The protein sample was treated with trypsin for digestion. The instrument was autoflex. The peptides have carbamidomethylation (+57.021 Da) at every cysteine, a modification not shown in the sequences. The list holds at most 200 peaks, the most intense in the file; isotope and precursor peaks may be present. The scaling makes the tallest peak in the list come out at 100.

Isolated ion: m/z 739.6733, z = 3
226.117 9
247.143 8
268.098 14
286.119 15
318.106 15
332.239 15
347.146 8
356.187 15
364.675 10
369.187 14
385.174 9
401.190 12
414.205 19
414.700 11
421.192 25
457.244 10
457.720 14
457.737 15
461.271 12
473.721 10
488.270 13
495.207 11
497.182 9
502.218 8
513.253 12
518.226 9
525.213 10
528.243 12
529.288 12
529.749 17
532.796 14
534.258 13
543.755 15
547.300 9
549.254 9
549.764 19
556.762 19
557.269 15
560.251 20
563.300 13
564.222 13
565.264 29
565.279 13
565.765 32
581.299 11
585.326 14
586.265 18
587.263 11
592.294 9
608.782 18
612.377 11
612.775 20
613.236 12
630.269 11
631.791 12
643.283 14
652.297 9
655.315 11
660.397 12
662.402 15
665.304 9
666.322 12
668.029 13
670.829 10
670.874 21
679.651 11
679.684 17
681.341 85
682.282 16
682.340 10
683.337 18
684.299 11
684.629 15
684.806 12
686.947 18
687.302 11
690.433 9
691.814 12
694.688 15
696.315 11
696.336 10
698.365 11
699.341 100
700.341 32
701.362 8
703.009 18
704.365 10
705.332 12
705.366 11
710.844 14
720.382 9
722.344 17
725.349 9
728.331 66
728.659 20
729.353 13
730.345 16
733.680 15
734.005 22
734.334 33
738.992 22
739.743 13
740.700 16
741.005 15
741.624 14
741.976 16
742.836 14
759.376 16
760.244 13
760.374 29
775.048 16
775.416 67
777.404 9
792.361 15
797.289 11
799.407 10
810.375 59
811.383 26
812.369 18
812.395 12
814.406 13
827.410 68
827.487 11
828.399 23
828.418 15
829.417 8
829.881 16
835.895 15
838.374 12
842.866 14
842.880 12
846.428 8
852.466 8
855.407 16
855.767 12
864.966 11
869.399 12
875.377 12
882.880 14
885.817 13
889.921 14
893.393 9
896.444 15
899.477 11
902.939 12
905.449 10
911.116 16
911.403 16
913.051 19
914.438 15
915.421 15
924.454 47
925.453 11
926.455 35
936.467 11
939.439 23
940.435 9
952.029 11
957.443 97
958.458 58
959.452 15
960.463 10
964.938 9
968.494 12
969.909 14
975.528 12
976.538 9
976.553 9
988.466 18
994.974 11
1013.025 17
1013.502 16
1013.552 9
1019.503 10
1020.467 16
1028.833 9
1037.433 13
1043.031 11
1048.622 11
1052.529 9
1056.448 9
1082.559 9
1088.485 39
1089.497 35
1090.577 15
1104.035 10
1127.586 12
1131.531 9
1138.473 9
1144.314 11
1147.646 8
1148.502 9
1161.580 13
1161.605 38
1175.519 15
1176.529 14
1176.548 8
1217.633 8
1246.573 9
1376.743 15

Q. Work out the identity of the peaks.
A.
- 421.19: y3+
- 534.26: y4+
- 681.34: y5+
- 810.38: y6+
- 957.44: y7+
- 1088.49: y8+
- 1175.52: y9+
- 652.30: y10++
- 560.25: b5+
- 728.33: b7+
- 364.68: b7++
- 827.41: b8+
- 414.21: b8++
- 914.44: b9+
- 457.72: b9++
- 565.26: b11++
- 792.36: y6-H2O+
- 939.44: y7-H2O+
- 643.28: y10-H2O++
- 687.30: y11-NH3++
- 896.44: b9-H2O+
- 556.76: b11-NH3++
- 889.92: b16-H2O++
- 700.34: a7+
- 799.41: a8+
- 733.68: precursor-H2O+++
- 734.01: precursor-NH3+++
- 565.77: b11++ 13C
- 682.34: y5+ 13C
- 734.33: precursor-NH3+++ 13C
- 811.38: y6+ 13C
- 828.42: b8+ 13C
- 829.42: b8+ 13C2
- 940.44: y7-H2O+ 13C
- 1089.50: y8+ 13C
- 1176.53: y9+ 13C

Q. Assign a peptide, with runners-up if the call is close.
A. KGDCVPAVSQSMFEFLMDR
Estimated confidence: 0.99

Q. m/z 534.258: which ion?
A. Assignment for m/z 534.258: y4+, i.e. the last 4 residues (LMDR), charge 1+.

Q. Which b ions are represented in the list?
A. b5, b7, b8, b9 and b11.

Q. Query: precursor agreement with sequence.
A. Error in ppm: -3.8 (calculated m/z 739.6761).